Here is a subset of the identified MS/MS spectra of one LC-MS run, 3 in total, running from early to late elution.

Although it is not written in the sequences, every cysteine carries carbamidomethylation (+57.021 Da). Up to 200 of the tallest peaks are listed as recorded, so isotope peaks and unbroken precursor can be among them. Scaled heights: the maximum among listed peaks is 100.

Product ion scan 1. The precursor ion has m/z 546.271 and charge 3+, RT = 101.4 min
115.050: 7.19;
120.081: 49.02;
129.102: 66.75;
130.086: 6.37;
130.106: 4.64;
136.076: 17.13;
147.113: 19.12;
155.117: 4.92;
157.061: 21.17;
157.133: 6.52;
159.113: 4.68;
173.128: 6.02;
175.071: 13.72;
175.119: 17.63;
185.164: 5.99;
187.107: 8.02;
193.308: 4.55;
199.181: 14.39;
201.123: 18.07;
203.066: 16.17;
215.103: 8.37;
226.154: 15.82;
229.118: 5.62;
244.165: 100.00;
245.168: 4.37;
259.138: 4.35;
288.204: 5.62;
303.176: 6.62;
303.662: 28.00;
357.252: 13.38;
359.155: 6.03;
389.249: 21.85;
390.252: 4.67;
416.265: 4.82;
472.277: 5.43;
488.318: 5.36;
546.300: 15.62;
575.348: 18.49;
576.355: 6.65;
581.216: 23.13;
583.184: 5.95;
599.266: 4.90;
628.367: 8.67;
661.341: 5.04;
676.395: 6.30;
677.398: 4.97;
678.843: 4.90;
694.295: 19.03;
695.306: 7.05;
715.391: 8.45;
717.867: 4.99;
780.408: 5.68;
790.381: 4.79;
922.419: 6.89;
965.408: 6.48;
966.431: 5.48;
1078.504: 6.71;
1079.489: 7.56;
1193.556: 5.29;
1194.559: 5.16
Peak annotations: 244.165 y2, 129.102 y1-H2O, 581.216 b5, 147.113 y1, 694.295 b6, 203.066 b2, 226.154 y2-H2O, 175.071 a2, 357.252 y3, 628.367 y6, 715.391 y7, 922.419 b8, 130.086 y1-NH3, 359.155 internal DSGV, 472.277 y4, 661.341 y12++, 717.867 y13++, 130.106 y1-H2O 13C, 245.168 y2 13C
First choice: SDIQDLLDSGVDIPK + a sodium ion in place of a proton (+21.982 Da) (site open)
Reliability: strong

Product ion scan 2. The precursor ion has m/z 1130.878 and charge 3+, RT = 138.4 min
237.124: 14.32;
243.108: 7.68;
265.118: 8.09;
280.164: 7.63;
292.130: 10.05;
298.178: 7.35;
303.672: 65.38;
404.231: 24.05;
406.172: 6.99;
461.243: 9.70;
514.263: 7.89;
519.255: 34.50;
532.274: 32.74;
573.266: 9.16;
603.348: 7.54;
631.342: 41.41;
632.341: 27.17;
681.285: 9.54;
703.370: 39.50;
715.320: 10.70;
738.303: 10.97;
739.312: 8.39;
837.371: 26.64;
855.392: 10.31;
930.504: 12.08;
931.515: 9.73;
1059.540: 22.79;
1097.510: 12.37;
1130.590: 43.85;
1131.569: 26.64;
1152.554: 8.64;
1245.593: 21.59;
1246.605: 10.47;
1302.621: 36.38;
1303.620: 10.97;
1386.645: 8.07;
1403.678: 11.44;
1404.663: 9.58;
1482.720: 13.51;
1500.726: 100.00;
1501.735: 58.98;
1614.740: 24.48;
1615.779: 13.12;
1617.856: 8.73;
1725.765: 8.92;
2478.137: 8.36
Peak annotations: 1500.726 y14, 1501.735 y14 13C, 631.342 internal PSLYAV, 703.370 y6, 1302.621 y12, 519.255 y4, 532.274 internal PSLYA, 632.341 internal PSLYAV 13C, 837.371 b8-H2O, 1614.740 y15, 404.231 y3, 1059.540 y9, 1245.593 y11, 237.124 a2, 1482.720 y14-H2O, 930.504 y8, 1403.678 y13, 738.303 b7-H2O, 1303.620 y12 13C, 1246.605 y11 13C, 855.392 b8, 292.130 internal YQ, 931.515 y8 13C, 681.285 b6-H2O, 1152.554 b11, 739.312 b7-H2O 13C, 265.118 b2, 1386.645 b13, 243.108 internal QN, 280.164 internal PSL-H2O, 298.178 internal PSL, 406.172 internal YQN
First choice: TYTEGFGVPSLYAVYQNPTGN(+0.98)AENIALDWAK
Reliability: strong
PTMs: deamidation on N21 | Chemical formula: C155H224N36O50

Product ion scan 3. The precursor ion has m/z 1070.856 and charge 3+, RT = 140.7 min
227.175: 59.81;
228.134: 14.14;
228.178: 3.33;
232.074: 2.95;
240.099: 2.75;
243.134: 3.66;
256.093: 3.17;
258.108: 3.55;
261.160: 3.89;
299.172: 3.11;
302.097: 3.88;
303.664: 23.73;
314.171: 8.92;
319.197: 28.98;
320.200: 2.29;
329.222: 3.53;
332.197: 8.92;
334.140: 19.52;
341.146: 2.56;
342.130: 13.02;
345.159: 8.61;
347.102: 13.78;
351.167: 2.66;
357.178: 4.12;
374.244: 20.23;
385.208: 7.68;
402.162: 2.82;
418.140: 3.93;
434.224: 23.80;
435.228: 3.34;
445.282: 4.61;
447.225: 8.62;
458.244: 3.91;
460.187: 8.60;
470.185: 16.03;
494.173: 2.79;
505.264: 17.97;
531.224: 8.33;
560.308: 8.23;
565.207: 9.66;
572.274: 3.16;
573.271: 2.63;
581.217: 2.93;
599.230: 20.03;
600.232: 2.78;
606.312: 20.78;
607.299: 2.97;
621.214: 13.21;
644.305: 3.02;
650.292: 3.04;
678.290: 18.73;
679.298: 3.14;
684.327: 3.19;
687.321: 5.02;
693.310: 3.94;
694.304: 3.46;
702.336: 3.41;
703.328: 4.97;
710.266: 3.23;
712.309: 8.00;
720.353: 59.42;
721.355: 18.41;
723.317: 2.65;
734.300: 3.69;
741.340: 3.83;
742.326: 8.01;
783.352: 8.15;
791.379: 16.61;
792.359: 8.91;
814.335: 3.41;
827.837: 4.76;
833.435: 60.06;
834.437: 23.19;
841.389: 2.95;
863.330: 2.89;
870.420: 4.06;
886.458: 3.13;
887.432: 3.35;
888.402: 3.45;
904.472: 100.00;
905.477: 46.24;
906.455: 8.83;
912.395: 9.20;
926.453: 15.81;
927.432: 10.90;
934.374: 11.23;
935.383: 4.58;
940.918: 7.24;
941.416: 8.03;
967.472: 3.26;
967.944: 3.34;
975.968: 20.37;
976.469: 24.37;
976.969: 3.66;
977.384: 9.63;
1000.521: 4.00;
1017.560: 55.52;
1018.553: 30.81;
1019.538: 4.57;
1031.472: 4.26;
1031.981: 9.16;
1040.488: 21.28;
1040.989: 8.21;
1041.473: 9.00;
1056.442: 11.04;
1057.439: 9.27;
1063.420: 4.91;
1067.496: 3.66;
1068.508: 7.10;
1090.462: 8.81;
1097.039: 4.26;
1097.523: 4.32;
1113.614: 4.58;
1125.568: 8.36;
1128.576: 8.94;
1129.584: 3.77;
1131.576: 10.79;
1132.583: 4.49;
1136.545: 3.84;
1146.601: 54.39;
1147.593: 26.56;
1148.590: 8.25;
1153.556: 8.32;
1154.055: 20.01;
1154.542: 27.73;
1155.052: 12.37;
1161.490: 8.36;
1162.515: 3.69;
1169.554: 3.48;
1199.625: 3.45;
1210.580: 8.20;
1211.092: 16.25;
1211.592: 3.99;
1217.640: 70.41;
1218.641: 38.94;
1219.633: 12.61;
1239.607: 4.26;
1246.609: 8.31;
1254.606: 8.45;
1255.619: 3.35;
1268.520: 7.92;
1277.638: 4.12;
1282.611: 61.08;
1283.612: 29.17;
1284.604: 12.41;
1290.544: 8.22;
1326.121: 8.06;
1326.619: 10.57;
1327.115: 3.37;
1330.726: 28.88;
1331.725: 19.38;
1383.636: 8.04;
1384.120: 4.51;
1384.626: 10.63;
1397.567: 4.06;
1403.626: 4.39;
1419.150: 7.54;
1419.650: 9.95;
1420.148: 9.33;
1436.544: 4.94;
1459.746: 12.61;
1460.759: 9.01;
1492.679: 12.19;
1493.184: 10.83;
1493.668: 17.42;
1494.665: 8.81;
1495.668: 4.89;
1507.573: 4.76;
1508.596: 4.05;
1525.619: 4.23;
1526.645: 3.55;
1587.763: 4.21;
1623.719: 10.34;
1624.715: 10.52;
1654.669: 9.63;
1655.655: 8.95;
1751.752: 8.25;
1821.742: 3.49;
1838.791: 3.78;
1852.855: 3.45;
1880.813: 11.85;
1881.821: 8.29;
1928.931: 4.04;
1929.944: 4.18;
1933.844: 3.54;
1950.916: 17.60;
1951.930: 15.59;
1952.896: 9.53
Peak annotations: 904.472 b8, 1217.640 y12, 833.435 y8, 227.175 b2, 720.353 y7, 1017.560 y10, 1146.601 y11, 905.477 b8 13C, 1218.641 y12 13C, 319.197 y3, 1330.726 y13, 976.469 y18++ 13C, 434.224 y4, 303.664 y6++, 834.437 y8 13C, 1040.488 y19++, 606.312 y6, 975.968 y18++, 374.244 b3, 1154.055 y21++, 334.140 internal FAD, 1331.725 y13 13C, 721.355 y7 13C, 505.264 y5, 1950.916 y18, 791.379 b7, 1211.092 y22++ 13C, 1951.930 y18 13C, 228.134 internal IN, 347.102 internal ADC, 621.214 internal PD(+21.98)EQE, 1459.746 y14, 1492.679 y27++, 1880.813 b16, 927.432 y17++, 1493.184 y27++ 13C, 1131.576 b10, 1326.619 y24++ 13C, 1624.715 b14 13C, 1623.719 b14, 1419.650 y26++ 13C, 1420.148 y26++ 13C2, 1031.981 y19-NH3++, 1460.759 y14 13C, 1128.576 y11-H2O, 314.171 internal ELA, 332.197 internal IFA, 447.225 internal IFAD, 345.159 internal CAI, 460.187 internal DCAI, 1881.821 b16 13C, 560.308 b5, 1040.989 y19++ 13C, 1210.580 y22++, 1326.121 y24++, 1383.636 y25++, 385.208 internal AEIA, 1419.150 y26++, 703.328 y7-NH3, 445.282 b4, 1132.583 b10 13C, 1097.039 y20++, 1031.472 y19-H2O++, 357.178 internal NIE, 1000.521 y10-NH3, 1211.592 y22++ 13C2, 418.140 internal ADCA, 261.160 internal IF, 1129.584 y11-H2O 13C, 734.300 internal PD(+21.98)EQEL, 243.134 internal IE, 976.969 y18++ 13C2, 258.108 internal EQ, 1199.625 y12-H2O, 702.336 b6-H2O, 1327.115 y24++ 13C2, 887.432 y9-NH3, 435.228 y4 13C, 228.178 b2 13C, 967.472 y18-NH3++, 886.458 b8-H2O, 299.172 internal AIN, 232.074 internal CA, 402.162 internal NTAD, 494.173 internal FADC, 240.099 internal EQ-H2O, 320.200 y3 13C
First choice: LIFADCAINIEPDEQELAEIAINTADTAK and a sodium ion in place of a proton (+21.982 Da), position not fixed by the fragments
Reliability: strong

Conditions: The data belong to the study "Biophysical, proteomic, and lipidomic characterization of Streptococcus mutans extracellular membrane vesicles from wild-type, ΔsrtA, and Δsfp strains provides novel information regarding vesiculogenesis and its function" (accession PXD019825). organism=Streptococcus mutans serotype C. Streptococcus mutans wild type and deletion mutants of sortase A and the 4'-phosphopantetheinyl transferase Sfp were compared. These runs are the proteomes of cytoplasmic membrane preparations from each strain. The design tests how the gene deletions change the membrane proteome. Conditions of this sample: material: cytoplasmic membrane; medium: Terleckyj defined medium; genotype: wild type. The proteins were cleaved with trypsin. These spectra were measured on Q Exactive HF.